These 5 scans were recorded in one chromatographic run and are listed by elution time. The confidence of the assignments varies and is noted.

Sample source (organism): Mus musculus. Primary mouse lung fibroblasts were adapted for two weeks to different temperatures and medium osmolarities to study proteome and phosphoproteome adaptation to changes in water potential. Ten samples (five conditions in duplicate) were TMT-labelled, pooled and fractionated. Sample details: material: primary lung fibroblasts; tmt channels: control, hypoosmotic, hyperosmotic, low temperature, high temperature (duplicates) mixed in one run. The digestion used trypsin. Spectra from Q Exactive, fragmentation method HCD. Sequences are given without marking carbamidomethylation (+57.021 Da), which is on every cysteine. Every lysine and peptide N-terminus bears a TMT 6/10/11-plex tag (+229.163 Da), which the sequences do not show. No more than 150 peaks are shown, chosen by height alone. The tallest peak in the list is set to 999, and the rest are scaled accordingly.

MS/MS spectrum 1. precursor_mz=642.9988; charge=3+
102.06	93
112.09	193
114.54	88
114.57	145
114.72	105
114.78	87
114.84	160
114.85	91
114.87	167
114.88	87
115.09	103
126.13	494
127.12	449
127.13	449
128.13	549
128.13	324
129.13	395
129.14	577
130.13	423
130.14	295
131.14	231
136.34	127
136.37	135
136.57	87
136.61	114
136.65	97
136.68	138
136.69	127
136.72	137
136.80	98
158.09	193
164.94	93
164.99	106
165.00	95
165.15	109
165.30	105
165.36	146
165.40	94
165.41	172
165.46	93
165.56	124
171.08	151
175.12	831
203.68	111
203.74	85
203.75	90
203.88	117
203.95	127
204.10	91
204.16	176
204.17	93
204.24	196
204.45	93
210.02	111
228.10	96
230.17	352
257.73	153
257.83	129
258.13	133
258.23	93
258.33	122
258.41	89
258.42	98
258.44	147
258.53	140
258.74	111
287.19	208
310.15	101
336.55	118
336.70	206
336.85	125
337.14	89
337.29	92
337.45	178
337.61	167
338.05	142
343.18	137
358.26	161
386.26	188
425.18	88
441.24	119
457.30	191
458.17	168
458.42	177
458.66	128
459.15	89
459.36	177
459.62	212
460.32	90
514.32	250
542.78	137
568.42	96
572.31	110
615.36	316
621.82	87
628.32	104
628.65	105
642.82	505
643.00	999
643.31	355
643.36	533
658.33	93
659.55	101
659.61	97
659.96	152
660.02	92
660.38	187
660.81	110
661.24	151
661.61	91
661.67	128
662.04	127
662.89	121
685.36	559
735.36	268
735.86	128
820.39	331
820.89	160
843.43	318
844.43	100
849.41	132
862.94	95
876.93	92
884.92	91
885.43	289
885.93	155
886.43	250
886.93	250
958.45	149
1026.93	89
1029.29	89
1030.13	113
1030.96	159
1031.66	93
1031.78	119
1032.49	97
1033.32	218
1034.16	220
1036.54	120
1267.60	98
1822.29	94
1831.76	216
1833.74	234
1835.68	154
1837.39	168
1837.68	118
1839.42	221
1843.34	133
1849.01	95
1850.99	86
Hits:
#1 GVAGEP(ox)GRDGTP(ox)GGP(ox)GIR (likely, 70%)
Measured neutral mass: 1925.975 Da
What each peak is: 643.00 -> precursor+++, 175.12 -> y1, 129.14 -> tag reporter, 685.36 -> y7, 128.13 -> tag reporter, 126.13 -> tag reporter, 127.13 -> tag reporter, 127.12 -> tag reporter, 130.13 -> tag reporter, 129.13 -> tag reporter, 230.17 -> tag ion, 820.39 -> b16++, 128.13 -> tag reporter, 843.43 -> y9, 130.14 -> tag reporter, 735.36 -> b14++, 514.32 -> b4, 131.14 -> tag reporter, 287.19 -> b1, 112.09 -> imm(R-NH3), 158.09 -> y1-NH3, 457.30 -> b3, 386.26 -> b2, 358.26 -> a2, 820.89 -> b16++ isotope, 958.45 -> y10, 343.18 -> y7++, 542.78 -> b9++, 735.86 -> b14++ isotope, 441.24 -> y4-NH3, 572.31 -> y6, 844.43 -> y9 isotope, 1267.60 -> y13-NH3, 228.10 -> int. P(ox)GG, 102.06 -> imm(E), 621.82 -> b11++

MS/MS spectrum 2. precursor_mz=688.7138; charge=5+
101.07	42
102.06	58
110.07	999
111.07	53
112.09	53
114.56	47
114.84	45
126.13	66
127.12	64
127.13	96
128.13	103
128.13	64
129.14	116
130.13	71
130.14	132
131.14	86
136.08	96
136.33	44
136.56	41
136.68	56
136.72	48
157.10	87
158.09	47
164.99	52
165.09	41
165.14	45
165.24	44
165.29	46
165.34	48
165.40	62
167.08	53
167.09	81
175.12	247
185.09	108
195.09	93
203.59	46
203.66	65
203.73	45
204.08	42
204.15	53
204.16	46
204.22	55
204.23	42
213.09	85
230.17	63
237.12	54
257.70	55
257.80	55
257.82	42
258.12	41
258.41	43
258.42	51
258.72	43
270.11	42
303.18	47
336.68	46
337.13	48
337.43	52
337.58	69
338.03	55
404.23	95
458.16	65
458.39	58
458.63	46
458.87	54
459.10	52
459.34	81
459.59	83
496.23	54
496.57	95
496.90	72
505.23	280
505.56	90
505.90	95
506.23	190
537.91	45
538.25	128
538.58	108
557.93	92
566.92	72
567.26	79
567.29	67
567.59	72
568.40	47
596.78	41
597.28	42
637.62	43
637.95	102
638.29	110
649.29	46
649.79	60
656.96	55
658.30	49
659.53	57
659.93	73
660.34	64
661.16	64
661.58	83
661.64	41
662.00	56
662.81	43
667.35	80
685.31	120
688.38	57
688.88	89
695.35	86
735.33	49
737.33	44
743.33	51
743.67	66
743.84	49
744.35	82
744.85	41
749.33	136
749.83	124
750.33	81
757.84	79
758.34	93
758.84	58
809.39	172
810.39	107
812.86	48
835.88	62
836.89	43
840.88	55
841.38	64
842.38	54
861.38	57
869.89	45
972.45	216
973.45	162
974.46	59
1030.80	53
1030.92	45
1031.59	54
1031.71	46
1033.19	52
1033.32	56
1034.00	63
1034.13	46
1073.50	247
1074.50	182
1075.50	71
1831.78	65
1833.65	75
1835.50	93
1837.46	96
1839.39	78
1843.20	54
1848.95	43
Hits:
#1 CDNCRRPGAAEPSPDGTTGHTYNQYTQR via the M+1 peak (likely, 80%)
#2 CDN(deam)CRRPGAAEPSPDGTTGHTYNQYTQR (unlikely, 10%)
A deamidated peptide is hard to tell from a heavier isotope of the unmodified one.
Organism: Mus musculus
Measured neutral mass: 3438.533 Da (M+1 peak)
What each peak is (best match): 110.07 -> imm(H), 505.23 -> b2, 175.12 -> y1, 1073.50 -> y8, 972.45 -> y7, 506.23 -> b2 isotope, 1074.50 -> y8 isotope, 809.39 -> y6, 973.45 -> y7 isotope, 130.14 -> tag reporter, 129.14 -> tag reporter, 810.39 -> y6 isotope, 128.13 -> tag reporter, 136.08 -> imm(Y), 127.13 -> tag reporter, 404.23 -> y3, 131.14 -> tag reporter, 695.35 -> y5, 1075.50 -> y8 2nd isotope, 130.13 -> tag reporter, 567.29 -> y4, 126.13 -> tag reporter, 127.12 -> tag reporter, 128.13 -> tag reporter, 230.17 -> tag ion, 974.46 -> y7 2nd isotope, 102.06 -> imm(E), 861.38 -> y15-NH3++, 111.07 -> imm(H) isotope, 112.09 -> imm(R-NH3), 812.86 -> y14-NH3++, 158.09 -> y1-NH3, 303.18 -> y2, 869.89 -> y15++, 101.07 -> imm(Q), 270.11 -> int. PDG, 597.28 -> y9-H2O++ isotope, 596.78 -> y9-H2O++

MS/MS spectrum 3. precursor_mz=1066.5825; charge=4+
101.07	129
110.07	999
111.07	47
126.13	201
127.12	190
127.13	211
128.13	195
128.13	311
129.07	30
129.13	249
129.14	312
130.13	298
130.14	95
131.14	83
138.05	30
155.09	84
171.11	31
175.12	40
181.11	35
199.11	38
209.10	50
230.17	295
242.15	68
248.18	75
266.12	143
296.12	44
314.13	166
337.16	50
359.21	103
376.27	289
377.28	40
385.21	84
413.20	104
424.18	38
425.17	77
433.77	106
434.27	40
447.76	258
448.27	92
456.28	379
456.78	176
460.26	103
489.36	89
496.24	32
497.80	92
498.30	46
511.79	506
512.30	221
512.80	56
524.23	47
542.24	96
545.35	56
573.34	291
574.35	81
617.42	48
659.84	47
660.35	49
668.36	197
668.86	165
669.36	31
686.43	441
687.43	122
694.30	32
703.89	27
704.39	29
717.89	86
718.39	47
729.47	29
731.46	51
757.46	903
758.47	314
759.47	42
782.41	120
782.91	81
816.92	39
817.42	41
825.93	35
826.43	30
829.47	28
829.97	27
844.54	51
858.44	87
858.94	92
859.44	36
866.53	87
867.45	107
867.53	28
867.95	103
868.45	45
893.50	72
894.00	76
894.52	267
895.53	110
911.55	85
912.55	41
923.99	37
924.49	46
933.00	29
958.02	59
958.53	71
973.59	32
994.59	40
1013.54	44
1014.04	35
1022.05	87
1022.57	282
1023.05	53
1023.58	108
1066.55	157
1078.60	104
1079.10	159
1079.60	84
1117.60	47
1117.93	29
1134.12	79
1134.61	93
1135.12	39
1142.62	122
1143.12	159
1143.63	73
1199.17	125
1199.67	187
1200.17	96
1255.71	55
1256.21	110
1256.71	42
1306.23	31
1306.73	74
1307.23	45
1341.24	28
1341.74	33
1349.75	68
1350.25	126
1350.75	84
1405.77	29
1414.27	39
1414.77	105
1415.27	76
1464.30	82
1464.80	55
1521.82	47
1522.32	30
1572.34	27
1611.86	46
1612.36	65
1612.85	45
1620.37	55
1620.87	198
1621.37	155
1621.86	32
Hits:
#1 ETIIAHQPTDVESTLLQLQEQNTAIREELNQLK via the M+2 peak (confident, 99%)
PTMs: only the fixed ones
Theoretical neutral mass: 4260.3007 Da
Bonds covered: 25 of 32
Organism: Mus musculus
Measured neutral mass: 4262.301 Da (M+2 peak)
What each peak is: 110.07 -> imm(H), 757.46 -> b5, 511.79 -> b7++, 686.43 -> b4, 456.28 -> int. TLLQ, 758.47 -> b5 isotope, 129.14 -> tag reporter, 128.13 -> tag reporter, 130.13 -> tag reporter, 230.17 -> tag ion, 573.34 -> b3, 376.27 -> y1, 1022.57 -> b7, 894.52 -> b6, 447.76 -> b6++, 129.13 -> tag reporter, 512.30 -> b7++ isotope, 127.13 -> tag reporter, 126.13 -> tag reporter, 1620.87 -> y26++ isotope, 668.36 -> b10++, 128.13 -> tag reporter, 127.12 -> tag reporter, 1199.67 -> y18++ isotope, 314.13 -> int. PTD, 668.86 -> b10++ isotope, 1143.12 -> y17++ isotope, 1079.10 -> y16++ isotope, 1621.37 -> y26++ 2nd isotope, 266.12 -> int. HQ, 101.07 -> imm(Q), 1350.25 -> y21++ isotope, 1199.17 -> y18++, 1142.62 -> y17++, 687.43 -> b4 isotope, 782.41 -> b12++, 895.53 -> b6 isotope, 1256.21 -> y19++ isotope, 1023.58 -> b7 isotope, 867.45 -> b14-H2O++, 1414.77 -> y22++ isotope, 1078.60 -> y16++, 413.20 -> int. PTDV, 460.26 -> b2, 359.21 -> b1, 867.95 -> b14-H2O++ isotope, 1200.17 -> y18++ 2nd isotope, 542.24 -> int. PTDVE, 130.14 -> tag reporter, 1134.61 -> y17-NH3++ isotope, 448.27 -> b6++ isotope, 489.36 -> y2, 866.53 -> a6, 1022.05 -> y15++, 717.89 -> b11++, 1079.60 -> y16++ 2nd isotope, 1350.75 -> y21++ 2nd isotope, 131.14 -> tag reporter, 574.35 -> b3 isotope, 782.91 -> b12++ isotope, 1134.12 -> y17-NH3++, 894.00 -> y13++ isotope, 1415.27 -> y22++ 2nd isotope, 1306.73 -> y20++ isotope, 1143.63 -> y17++ 2nd isotope, 893.50 -> y13++, 958.53 -> y14++ isotope, 242.15 -> int. LQ, 1349.75 -> y21++, 1612.36 -> y26-NH3++ isotope, 958.02 -> y14++, 545.35 -> a3, 512.80 -> b7++ 2nd isotope, 1255.71 -> y19++, 1620.37 -> y26++, 731.46 -> y4, 844.54 -> y5, 209.10 -> int. AH, 337.16 -> int. AHQ, 660.35 -> b10-NH3++ isotope, 617.42 -> y3, 111.07 -> imm(H) isotope, 659.84 -> b10-NH3++, 718.39 -> b11++ isotope, 1611.86 -> y26-NH3++, 924.49 -> b15-H2O++ isotope, 868.45 -> b14-H2O++ 2nd isotope, 1612.85 -> y26-NH3++ 2nd isotope, 1307.23 -> y20++ 2nd isotope, 296.12 -> int. PTD-H2O, 1013.54 -> y15-NH3++, 1256.71 -> y19++ 2nd isotope, 759.47 -> b5 2nd isotope, 817.42 -> b13-H2O++ isotope, 377.28 -> y1 isotope, 994.59 -> a7, 1414.27 -> y22++, 1135.12 -> y17-NH3++ 2nd isotope, 816.92 -> b13-H2O++, 199.11 -> int. PT, 923.99 -> b15-H2O++, 181.11 -> int. AH-CO, 1014.04 -> y15-NH3++ isotope, 825.93 -> b13++, 1341.74 -> y21-NH3++ isotope, 1621.86 -> y26++ 3rd isotope, 973.59 -> y6, 1306.23 -> y20++, 669.36 -> b10++ 2nd isotope, 171.11 -> int. PT-CO, 826.43 -> b13++ isotope, 933.00 -> b15++, 1405.77 -> y22-NH3++, 729.47 -> a5, 829.47 -> y12++, 1341.24 -> y21-NH3++, 867.53 -> a6 isotope, 829.97 -> y12++ isotope

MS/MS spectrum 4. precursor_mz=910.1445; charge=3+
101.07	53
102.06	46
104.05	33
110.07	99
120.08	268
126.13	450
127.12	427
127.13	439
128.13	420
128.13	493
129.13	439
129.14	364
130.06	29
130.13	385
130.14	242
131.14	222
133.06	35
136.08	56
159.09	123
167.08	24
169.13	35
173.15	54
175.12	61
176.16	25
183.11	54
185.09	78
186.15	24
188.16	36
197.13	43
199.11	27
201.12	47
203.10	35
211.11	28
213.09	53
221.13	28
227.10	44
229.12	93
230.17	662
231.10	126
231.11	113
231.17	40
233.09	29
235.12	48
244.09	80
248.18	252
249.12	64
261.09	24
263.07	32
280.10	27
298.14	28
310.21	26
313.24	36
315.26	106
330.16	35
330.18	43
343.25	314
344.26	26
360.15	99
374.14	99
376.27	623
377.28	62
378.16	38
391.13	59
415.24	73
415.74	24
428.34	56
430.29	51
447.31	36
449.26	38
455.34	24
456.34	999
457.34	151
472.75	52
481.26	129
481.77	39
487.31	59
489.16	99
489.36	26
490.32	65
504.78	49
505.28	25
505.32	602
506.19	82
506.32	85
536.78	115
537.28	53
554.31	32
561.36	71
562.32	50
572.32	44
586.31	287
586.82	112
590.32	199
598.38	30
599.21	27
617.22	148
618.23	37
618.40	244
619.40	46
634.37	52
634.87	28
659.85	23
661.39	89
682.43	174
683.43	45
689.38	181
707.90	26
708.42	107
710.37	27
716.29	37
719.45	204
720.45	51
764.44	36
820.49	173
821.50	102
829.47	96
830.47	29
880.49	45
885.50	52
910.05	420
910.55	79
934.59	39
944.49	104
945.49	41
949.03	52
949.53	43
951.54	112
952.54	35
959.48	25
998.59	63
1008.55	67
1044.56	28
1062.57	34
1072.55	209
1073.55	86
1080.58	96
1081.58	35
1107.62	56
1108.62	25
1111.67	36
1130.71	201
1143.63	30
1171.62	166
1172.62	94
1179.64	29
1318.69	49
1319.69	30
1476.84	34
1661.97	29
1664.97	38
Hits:
#1 LIPEM(ox)DQVFTEVEMTTLEK via the M+1 peak (confident, 99%)
PTMs: oxidation on M5
Theoretical neutral mass: 2726.4164 Da
Bonds covered: 16 of 18
Organism: Mus musculus
Measured neutral mass: 2727.412 Da (M+1 peak)
What each peak is: 456.34 -> b2, 230.17 -> tag ion, 376.27 -> y1, 505.32 -> y2, 128.13 -> tag reporter, 126.13 -> tag reporter, 127.13 -> tag reporter, 129.13 -> tag reporter, 127.12 -> tag reporter, 128.13 -> tag reporter, 130.13 -> tag reporter, 129.14 -> tag reporter, 343.25 -> b1, 120.08 -> imm(F), 618.40 -> y3, 130.14 -> tag reporter, 131.14 -> tag reporter, 1072.55 -> b7, 719.45 -> y4, 682.43 -> b4, 820.49 -> y5, 1171.62 -> b8, 457.34 -> b2 isotope, 617.22 -> int. PEM(ox)DQ, 231.10 -> int. TE, 231.11 -> int. FT-H2O, 951.54 -> y6, 315.26 -> a1, 944.49 -> b6, 821.50 -> y5 isotope, 360.15 -> int. FTE-H2O, 374.14 -> int. PEM(ox), 489.16 -> int. PEM(ox)D, 1080.58 -> y7, 829.47 -> b5, 1172.62 -> b8 isotope, 229.12 -> int. EV, 1073.55 -> b7 isotope, 506.32 -> y2 isotope, 244.09 -> int. DQ, 185.09 -> int. TT-H2O, 1008.55 -> b7-CH4SO, 249.12 -> int. FT, 377.28 -> y1 isotope, 487.31 -> y2-H2O, 391.13 -> int. M(ox)DQ, 428.34 -> a2, 1107.62 -> b8-CH4SO, 101.07 -> imm(Q), 213.09 -> int. TE-H2O, 720.45 -> y4 isotope, 1318.69 -> b9, 201.12 -> int. EV-CO, 619.40 -> y3 isotope, 102.06 -> imm(E), 880.49 -> b6-CH4SO, 683.43 -> b4 isotope, 227.10 -> int. PE, 945.49 -> b6 isotope, 231.17 -> tag ion isotope, 378.16 -> int. FTE, 716.29 -> int. PEM(ox)DQV, 618.23 -> int. PEM(ox)DQ isotope, 1081.58 -> y7 isotope, 330.16 -> int. TEV, 203.10 -> int. TT, 952.54 -> y6 isotope, 1062.57 -> y7-H2O, 104.05 -> imm(M), 263.07 -> int. M(ox)D, 1143.63 -> a8, 1319.69 -> b9 isotope, 830.47 -> b5 isotope, 1179.64 -> y8, 233.09 -> int. MT, 221.13 -> int. FT-CO, 1044.56 -> a7, 211.11 -> int. EV-H2O, 199.11 -> int. PE-CO, 344.26 -> b1 isotope, 1108.62 -> b8-CH4SO isotope, 261.09 -> int. EM

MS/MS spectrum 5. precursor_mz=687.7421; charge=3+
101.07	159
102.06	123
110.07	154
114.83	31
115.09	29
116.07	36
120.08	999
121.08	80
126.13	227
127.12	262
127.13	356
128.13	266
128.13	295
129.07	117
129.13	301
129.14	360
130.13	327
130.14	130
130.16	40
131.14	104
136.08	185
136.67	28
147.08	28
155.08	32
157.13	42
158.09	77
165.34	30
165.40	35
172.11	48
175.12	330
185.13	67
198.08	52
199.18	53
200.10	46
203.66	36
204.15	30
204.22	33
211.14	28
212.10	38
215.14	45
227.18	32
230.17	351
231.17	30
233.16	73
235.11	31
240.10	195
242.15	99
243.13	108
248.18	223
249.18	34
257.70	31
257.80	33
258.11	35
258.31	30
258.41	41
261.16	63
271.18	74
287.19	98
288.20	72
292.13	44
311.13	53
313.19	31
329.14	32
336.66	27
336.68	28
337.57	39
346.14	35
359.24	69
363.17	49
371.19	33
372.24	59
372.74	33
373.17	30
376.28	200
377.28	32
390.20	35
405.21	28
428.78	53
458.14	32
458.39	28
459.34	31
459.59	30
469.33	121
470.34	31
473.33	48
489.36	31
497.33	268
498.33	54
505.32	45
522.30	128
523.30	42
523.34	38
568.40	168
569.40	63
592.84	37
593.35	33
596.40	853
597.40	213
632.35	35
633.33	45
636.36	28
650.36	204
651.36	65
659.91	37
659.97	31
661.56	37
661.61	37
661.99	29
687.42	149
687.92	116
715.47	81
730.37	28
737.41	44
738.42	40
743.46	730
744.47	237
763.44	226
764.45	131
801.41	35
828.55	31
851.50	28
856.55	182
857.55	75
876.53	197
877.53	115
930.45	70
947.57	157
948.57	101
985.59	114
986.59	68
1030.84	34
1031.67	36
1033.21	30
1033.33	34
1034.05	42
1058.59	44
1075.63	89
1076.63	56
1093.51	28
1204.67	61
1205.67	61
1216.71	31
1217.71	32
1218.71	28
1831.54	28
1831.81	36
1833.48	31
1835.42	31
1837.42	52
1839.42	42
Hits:
#1 GPLVFLEQALIQYALR via the M+1 peak (confident, 99%)
PTMs: only the fixed ones
Theoretical neutral mass: 2059.2033 Da
Bonds covered: 14 of 15
Organism: Mus musculus
Measured neutral mass: 2060.204 Da (M+1 peak)
What each peak is: 120.08 -> imm(F), 596.40 -> b4, 743.46 -> b5, 129.14 -> tag reporter, 127.13 -> tag reporter, 230.17 -> tag ion, 175.12 -> y1, 130.13 -> tag reporter, 129.13 -> tag reporter, 128.13 -> tag reporter, 497.33 -> b3, 128.13 -> tag reporter, 127.12 -> tag reporter, 744.47 -> b5 isotope, 126.13 -> tag reporter, 763.44 -> y6, 597.40 -> b4 isotope, 650.36 -> y5, 876.53 -> y7, 240.10 -> int. EQ-H2O, 136.08 -> imm(Y), 856.55 -> b6, 568.40 -> a4, 101.07 -> imm(Q), 947.57 -> y8, 764.45 -> y6 isotope, 130.14 -> tag reporter, 522.30 -> y4, 102.06 -> imm(E), 469.33 -> a3, 877.53 -> y7 isotope, 985.59 -> b7, 243.13 -> int. LE, 131.14 -> tag reporter, 948.57 -> y8 isotope, 242.15 -> int. IQ, 287.19 -> b1, 1075.63 -> y9, 715.47 -> a5, 121.08 -> imm(F) isotope, 158.09 -> y1-NH3, 857.55 -> b6 isotope, 271.18 -> y2-NH3, 233.16 -> int. FL-CO, 288.20 -> y2, 359.24 -> y3, 986.59 -> b7 isotope, 185.13 -> int. AL, 651.36 -> y5 isotope, 261.16 -> int. FL, 569.40 -> a4 isotope, 1204.67 -> y10, 1205.67 -> y10 isotope, 1076.63 -> y9 isotope, 498.33 -> b3 isotope, 311.13 -> int. EQA-H2O, 199.18 -> int. LI-CO, 363.17 -> int. QYA, 172.11 -> int. QA-CO, 200.10 -> int. QA, 215.14 -> int. LE-CO, 633.33 -> y5-NH3, 1058.59 -> y9-NH3, 292.13 -> int. QY, 523.30 -> y4 isotope, 157.13 -> int. AL-CO, 258.11 -> int. EQ, 390.20 -> int. FLE, 371.19 -> int. LEQ, 329.14 -> int. EQA, 227.18 -> int. LI, 828.55 -> a6, 470.34 -> a3 isotope, 235.11 -> int. YA, 313.19 -> int. QAL, 231.17 -> tag ion isotope, 405.21 -> int. IQY, 211.14 -> int. PL